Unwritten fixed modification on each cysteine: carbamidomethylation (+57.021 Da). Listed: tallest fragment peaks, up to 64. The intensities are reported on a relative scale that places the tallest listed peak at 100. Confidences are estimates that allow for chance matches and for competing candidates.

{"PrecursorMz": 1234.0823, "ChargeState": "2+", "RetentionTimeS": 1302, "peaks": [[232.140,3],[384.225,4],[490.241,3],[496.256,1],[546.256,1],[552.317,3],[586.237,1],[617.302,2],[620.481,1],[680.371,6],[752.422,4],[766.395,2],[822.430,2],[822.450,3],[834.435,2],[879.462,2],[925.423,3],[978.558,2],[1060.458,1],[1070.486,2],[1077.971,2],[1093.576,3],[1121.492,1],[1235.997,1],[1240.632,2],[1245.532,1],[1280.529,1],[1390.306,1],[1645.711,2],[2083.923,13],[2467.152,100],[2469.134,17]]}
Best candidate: ALGAAPGAAAAGVDEGAGGEEQAGAGEGR
Match probability: 90%
Precursor mass error: +5.2 ppm
Bond coverage: 11 of 28
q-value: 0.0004
Source protein: Uncharacterized protein (CHLRE_17g696550v5, A0A2K3CNM3)
Location: 373-401
Species: Chlamydomonas reinhardtii
Precursor neutral mass: 2466.150 Da
Fragment ions: 232.140 [y2], 384.225 [b5], 546.256 [y6], 617.302 [y7], 680.371 [b9], 822.450 [b11], 879.462 [b12], 1060.458 [y11], 1077.971 [y25^2], 1093.576 [b14], 1245.532 [y14], 1645.711 [y18], 2083.923 [y24], 2467.152 [p]

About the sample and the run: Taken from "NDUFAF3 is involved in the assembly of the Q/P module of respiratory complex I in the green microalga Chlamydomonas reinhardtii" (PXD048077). Material from Chlamydomonas reinhardtii was analysed. Sample details: material: purified mitochondria; extract: immunoprecipitation eluate. The digest was prepared with trypsin. Instrument for these spectra: Q Exactive.